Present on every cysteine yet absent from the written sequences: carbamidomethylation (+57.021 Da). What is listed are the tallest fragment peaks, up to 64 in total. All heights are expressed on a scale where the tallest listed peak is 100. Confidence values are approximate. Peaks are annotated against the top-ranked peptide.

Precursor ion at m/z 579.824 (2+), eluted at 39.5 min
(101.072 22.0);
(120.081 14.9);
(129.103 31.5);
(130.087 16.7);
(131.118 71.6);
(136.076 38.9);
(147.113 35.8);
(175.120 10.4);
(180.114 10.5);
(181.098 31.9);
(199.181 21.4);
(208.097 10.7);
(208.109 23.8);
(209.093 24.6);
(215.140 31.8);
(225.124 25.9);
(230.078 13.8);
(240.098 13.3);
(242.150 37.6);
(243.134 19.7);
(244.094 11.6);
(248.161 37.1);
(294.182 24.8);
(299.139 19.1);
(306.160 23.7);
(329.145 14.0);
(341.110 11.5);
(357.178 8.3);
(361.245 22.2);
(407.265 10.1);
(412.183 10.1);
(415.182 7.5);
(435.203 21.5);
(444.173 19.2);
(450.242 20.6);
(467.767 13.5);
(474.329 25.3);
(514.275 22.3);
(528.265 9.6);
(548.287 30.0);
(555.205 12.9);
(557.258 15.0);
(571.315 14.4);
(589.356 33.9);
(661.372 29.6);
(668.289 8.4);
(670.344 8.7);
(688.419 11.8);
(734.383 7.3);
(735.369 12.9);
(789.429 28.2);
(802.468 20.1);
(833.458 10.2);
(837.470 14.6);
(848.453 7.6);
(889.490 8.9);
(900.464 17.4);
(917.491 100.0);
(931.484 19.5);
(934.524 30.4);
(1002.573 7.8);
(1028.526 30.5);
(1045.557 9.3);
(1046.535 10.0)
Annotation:
y1	147.113
y2	248.161
y3	361.245
y4	474.329
y5	589.356
y6	688.419
y7	802.468
y8	917.491
y9	1045.557
b2	242.150
b3	357.178
y1-H2O	129.103
y1-NH3	130.087
y8-NH3	900.464
y8-H2O++	450.242
y9-NH3	1028.526
y9-H2O++	514.275
b2-NH3	225.124
b6-NH3	668.289
p-NH3++	571.315
int. DNV	329.145
int. DNVD	444.173
imm Q	101.072
Best match: LQDNVDLLTK, probability 0.99
Molecular formula: C50H87N13O18
Monoisotopic mass: 1157.6292 Da
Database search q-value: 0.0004
Measured neutral mass: 1157.633 Da
Order taken from the database: none

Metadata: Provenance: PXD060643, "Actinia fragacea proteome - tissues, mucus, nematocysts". In terms of species, the sample is from Actinia fragacea. Sample details: extract: SDT buffer protein extract, trypsin digest. Proteins were cut into peptides with trypsin. Measured on Q Exactive HF (HCD).